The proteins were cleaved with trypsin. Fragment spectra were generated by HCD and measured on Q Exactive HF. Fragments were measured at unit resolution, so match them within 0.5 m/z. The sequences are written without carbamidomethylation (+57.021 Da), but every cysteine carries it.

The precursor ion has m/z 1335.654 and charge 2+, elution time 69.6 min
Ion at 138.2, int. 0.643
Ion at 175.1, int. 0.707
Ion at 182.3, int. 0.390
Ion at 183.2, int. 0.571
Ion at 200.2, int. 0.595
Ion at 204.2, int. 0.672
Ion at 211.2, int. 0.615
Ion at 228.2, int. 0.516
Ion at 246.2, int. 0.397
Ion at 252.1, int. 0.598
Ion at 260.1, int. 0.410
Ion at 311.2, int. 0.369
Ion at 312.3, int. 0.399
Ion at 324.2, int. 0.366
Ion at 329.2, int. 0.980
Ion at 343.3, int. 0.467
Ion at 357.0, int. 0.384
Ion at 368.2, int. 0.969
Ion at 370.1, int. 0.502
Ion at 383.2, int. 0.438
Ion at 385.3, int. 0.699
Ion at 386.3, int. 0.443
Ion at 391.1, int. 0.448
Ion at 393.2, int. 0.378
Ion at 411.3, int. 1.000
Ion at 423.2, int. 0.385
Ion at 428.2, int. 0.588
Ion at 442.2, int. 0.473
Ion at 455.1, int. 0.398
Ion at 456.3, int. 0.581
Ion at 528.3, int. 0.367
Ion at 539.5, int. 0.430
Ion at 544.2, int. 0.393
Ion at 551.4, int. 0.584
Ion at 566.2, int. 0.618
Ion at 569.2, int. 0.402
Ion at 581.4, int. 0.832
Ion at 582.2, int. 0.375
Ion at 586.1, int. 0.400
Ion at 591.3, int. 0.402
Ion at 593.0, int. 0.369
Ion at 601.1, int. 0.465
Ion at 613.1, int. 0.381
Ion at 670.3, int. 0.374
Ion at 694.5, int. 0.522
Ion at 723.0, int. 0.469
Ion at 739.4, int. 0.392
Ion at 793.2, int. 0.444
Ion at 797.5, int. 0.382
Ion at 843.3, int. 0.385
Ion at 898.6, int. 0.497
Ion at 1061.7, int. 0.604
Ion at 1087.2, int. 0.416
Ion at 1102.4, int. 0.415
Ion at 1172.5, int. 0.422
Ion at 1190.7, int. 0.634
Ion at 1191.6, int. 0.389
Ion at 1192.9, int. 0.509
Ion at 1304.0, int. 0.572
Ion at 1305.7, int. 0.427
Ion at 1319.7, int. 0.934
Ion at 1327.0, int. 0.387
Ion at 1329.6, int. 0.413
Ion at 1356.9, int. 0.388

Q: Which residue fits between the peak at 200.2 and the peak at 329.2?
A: Between the peaks lies a gap of 129.0, matching glutamate (E), for which the residue mass is 129.0.

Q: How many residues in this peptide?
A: Its length is 22 residues.

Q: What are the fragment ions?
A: 175.1 = y1 +R, 385.3 = y3 +PL, 581.4 = y5 +PV, 694.5 = y6 +L, 898.6 = y8 +GF, 1061.7 = y9 +Y, 1190.7 = y10 +E, 1319.7 = y11 +E, 200.2 = b2 +QA, 329.2 = b3 +E, 428.2 = b4 +V, 311.2 = b3-H2O, 670.3 = b6-NH3, 1327.0 = precursor-H2O++, 582.2 = y5 iso1, 1191.6 = y10 iso1

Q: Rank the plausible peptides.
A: {"QAEVQMYVCNKEEYGFLPVPLR": "confident, 99%"}

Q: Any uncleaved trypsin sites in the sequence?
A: Missed after K11; count 1.

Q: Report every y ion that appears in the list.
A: y1, y3, y5, y6, y8, y9, y10 and y11.

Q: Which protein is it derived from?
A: Procollagen galactosyltransferase 1 (COLGALT1, Q8NBJ5), residues 275 to 296.